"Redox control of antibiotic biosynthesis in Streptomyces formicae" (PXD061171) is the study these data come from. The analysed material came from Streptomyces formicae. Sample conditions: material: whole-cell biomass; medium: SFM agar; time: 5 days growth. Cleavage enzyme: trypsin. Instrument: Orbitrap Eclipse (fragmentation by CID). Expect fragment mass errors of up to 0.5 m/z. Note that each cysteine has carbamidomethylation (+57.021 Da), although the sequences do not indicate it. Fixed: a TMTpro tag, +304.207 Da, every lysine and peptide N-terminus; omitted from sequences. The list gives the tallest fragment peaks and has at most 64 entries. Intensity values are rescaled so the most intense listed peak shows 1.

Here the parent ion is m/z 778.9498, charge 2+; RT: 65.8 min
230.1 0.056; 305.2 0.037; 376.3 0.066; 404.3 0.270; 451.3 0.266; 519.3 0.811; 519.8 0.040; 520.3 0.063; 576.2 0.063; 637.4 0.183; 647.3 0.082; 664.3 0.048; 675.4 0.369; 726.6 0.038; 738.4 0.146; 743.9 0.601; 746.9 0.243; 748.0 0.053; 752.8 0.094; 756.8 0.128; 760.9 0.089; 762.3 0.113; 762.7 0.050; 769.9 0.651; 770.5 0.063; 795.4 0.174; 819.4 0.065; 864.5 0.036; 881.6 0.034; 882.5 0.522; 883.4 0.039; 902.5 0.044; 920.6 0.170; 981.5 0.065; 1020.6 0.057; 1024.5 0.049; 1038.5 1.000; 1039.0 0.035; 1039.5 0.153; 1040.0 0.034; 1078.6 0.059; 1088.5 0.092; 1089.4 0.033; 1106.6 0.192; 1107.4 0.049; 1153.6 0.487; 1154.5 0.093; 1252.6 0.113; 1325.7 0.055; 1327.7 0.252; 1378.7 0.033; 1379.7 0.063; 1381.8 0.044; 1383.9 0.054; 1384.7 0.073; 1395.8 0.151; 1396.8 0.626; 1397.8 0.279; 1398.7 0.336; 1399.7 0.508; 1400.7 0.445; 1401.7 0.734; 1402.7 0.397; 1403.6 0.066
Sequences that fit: {"VDGVSGTWK": "99%"}
Elemental formula: C58[13C]14H115N13[15N]4O20
Explained intensity: 51%
Cleavages seen: 8 of 8
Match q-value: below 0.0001
From protein: Circadian input-output histidine kinase CikA (KY5_5876, A0A291QHD3)
Protein positions: 576-584
Organism: Streptomyces formicae
Residues whose order the peaks leave open: none
What each peak is:
| m/z | ion |
|---|---|
| 451.3 | y1 |
| 637.4 | y2 |
| 738.4 | y3 |
| 795.4 | y4 |
| 882.5 | y5 |
| 981.5 | y6 |
| 1038.5 | y7 |
| 519.8 | y7(2+) |
| 1153.6 | y8 |
| 404.3 | b1 |
| 519.3 | b2 |
| 576.2 | b3 |
| 675.4 | b4 |
| 762.3 | b5 |
| 819.4 | b6 |
| 920.6 | b7 |
| 1106.6 | b8 |
| 864.5 | y5-H2O |
| 1020.6 | y7-H2O |
| 902.5 | b7-H2O |
| 1088.5 | b8-H2O |
| 376.3 | a1 |
| 647.3 | a4 |
| 1078.6 | a8 |
| 769.9 | parent-H2O(2+) |
| 883.4 | y5 M+1 |
| 1089.4 | b8-H2O M+1 |
| 1107.4 | b8 M+1 |
| 1154.5 | y8 M+1 |